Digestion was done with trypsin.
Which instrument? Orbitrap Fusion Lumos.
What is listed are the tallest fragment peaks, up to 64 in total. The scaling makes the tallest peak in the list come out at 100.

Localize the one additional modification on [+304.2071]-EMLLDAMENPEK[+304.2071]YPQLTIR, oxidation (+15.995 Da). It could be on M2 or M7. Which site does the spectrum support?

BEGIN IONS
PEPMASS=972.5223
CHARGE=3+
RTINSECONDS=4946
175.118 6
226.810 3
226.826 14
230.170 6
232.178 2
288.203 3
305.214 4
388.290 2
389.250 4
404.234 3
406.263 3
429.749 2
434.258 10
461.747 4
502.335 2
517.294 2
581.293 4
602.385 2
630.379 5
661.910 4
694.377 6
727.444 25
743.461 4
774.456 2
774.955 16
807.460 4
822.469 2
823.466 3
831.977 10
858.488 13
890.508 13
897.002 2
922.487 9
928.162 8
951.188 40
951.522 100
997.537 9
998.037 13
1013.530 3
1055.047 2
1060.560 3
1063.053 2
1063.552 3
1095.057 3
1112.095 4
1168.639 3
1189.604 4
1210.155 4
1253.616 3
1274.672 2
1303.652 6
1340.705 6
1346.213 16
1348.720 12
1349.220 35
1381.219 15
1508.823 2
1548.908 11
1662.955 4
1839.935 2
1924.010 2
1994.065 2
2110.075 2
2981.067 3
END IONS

M2 carries the modification: [+304.2071]-EM[+15.9949]LLDAMENPEK[+304.2071]YPQLTIR. b3 at 694.377, b5 at 922.487 and y14++ at 997.537 can be matched with the modification on M2, but not with it on M7.

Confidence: confident
Assignments: y1 = 175.118; y2 = 288.203; y3 = 389.250; y4 = 502.335; y6 = 727.444; y7 = 890.508; y8++ = 661.910; y10 = 1548.908; y10++ = 774.955; y11 = 1662.955; y11++ = 831.977; y14 = 1994.065; y14++ = 997.537; y15++ = 1055.047; b1 = 434.258; b2 = 581.293; b3 = 694.377; b4 = 807.460; b5 = 922.487; b8 = 1253.616; b12++ = 1013.530; b13++ = 1095.057; y11-NH3++ = 823.466; b2-CH4SO = 517.294; b3-CH4SO = 630.379; b4-CH4SO = 743.461; b5-CH4SO = 858.488; b7-CH4SO = 1060.560; b8-CH4SO = 1189.604; b9-CH4SO = 1303.652; a1 = 406.263; precursor-CH4SO+++ = 951.188; int. PEK[+304.2071]Y = 822.469; intact tag = 305.214; precursor-CH4SO+++ 13C = 951.522; y14++ 13C = 998.037